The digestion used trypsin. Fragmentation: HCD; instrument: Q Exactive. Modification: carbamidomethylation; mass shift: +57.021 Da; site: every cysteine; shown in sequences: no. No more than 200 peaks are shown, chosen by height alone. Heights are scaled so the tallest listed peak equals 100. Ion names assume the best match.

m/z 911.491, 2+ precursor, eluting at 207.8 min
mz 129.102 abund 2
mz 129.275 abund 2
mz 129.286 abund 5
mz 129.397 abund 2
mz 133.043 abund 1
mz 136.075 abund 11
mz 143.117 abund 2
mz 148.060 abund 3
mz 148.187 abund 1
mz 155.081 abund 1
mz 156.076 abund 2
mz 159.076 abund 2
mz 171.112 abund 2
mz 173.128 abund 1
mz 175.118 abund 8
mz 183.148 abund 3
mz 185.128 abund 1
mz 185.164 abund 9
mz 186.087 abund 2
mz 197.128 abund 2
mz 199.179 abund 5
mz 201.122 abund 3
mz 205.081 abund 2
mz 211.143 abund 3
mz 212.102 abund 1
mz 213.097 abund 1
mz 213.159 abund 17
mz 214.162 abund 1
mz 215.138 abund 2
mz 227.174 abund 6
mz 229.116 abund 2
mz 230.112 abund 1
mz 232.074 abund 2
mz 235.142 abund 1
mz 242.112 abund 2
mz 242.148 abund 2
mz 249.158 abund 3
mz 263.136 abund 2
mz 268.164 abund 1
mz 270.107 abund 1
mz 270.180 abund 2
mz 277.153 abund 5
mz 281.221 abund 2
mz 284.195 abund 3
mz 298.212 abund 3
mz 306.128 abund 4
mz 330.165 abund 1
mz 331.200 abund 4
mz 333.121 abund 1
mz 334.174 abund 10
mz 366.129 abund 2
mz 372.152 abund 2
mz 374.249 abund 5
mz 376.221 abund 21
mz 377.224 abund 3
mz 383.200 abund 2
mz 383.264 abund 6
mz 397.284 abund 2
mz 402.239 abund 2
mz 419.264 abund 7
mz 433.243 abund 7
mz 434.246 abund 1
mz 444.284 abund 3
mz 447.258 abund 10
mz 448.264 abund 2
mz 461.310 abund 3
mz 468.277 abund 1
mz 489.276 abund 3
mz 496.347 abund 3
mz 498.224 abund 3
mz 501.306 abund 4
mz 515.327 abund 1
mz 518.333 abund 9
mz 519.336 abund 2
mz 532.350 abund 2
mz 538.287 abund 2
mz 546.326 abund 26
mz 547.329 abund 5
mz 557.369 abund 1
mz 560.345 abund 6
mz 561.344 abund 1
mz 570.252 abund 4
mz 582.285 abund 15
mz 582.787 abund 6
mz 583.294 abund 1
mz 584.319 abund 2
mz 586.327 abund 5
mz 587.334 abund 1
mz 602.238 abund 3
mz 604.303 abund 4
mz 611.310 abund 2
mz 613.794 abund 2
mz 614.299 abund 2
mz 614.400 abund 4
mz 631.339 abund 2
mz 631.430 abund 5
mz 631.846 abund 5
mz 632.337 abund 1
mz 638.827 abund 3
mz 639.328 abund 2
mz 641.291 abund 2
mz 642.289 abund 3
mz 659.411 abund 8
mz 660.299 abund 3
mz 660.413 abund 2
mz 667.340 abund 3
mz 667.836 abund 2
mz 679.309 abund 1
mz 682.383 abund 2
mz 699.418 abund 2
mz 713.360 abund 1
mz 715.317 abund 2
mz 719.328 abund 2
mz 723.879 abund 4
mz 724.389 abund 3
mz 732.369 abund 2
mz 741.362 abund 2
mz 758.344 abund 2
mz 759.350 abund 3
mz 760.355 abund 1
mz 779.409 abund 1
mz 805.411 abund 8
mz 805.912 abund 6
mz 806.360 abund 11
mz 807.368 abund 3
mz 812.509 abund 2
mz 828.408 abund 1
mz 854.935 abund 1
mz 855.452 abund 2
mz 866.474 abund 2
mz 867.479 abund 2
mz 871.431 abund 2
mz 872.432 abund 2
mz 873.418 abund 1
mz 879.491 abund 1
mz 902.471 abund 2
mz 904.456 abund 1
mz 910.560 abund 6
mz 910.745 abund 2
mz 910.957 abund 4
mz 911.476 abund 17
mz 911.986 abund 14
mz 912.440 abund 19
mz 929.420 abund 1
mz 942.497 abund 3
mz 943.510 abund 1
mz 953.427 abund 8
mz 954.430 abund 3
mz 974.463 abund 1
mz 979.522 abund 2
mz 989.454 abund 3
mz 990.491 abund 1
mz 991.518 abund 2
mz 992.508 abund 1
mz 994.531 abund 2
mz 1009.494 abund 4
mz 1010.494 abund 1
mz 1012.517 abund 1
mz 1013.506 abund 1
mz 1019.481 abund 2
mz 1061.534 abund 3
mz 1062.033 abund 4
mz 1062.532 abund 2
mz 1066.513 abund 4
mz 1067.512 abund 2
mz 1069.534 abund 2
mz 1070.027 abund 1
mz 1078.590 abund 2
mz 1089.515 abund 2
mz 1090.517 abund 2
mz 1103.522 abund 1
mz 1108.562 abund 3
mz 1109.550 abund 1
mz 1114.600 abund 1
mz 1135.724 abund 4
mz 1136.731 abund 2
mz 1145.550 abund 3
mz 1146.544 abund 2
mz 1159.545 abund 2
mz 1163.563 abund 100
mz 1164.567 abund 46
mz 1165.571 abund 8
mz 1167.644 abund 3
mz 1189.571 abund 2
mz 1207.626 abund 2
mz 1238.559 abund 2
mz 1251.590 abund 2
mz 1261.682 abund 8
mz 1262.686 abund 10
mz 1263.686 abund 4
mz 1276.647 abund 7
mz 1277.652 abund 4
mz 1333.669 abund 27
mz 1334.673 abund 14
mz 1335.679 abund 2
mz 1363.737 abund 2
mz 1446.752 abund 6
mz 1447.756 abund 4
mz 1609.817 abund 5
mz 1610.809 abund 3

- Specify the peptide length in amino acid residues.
  The peptide has 16 residues.

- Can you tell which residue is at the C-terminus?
  Residue: arginine (R).

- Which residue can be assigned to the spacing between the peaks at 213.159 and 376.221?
  The gap comes to 163.062. The residue that fits is tyrosine (Y), residue mass 163.063.

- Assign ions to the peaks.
  y1 +R (175.12); y3 +AK (374.25); y4 +D (489.28); y5 +D (604.30); y6 +D (719.33); y7 +S (806.36); y8 +F (953.43); y9 +L (1066.51); y10 +P (1163.56); y10++ (582.29); y11 +L (1276.65); y11++ (638.83); y12 +G (1333.67); y12++ (667.34); y13 +L (1446.75); y13++ (723.88); y14 +Y (1609.82); y14++ (805.41); b2 +IV (213.16); b3 +Y (376.22); b5 +LG (546.33); b6 +L (659.41); y10-H2O (1145.55); a2 (185.16); a5 (518.33); internal LG-CO (143.12); internal LG (171.11); internal LP-CO (183.15); internal LP (211.14); internal VY-CO (235.14); internal YL-CO (249.16); internal VY (263.14); internal GLP (268.16); internal YL (277.15); internal LGL (284.20); internal YLG (334.17); internal VYLG (433.24); internal YLGL (447.26); Y immonium (136.08); b2 M+1 (214.16); b3 M+1 (377.22); internal VYLG M+1 (434.25); internal YLGL M+1 (448.26); a5 M+1 (519.34); b5 M+1 (547.33); y10++ M+1 (582.79); y10++ M+2 (583.29); y11++ M+1 (639.33); b6 M+1 (660.41); y12++ M+1 (667.84); y14++ M+1 (805.91); y7 M+1 (807.37); y8 M+1 (954.43); y9 M+1 (1067.51); y10-H2O M+1 (1146.54); y10 M+1 (1164.57); y10 M+2 (1165.57); y11 M+1 (1277.65); y12 M+1 (1334.67); y12 M+2 (1335.68); y13 M+1 (1447.76); y14 M+1 (1610.81)

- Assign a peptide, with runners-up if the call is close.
  IVYLGLPLFSDDDAKR
Confidence in the match: very high, 99%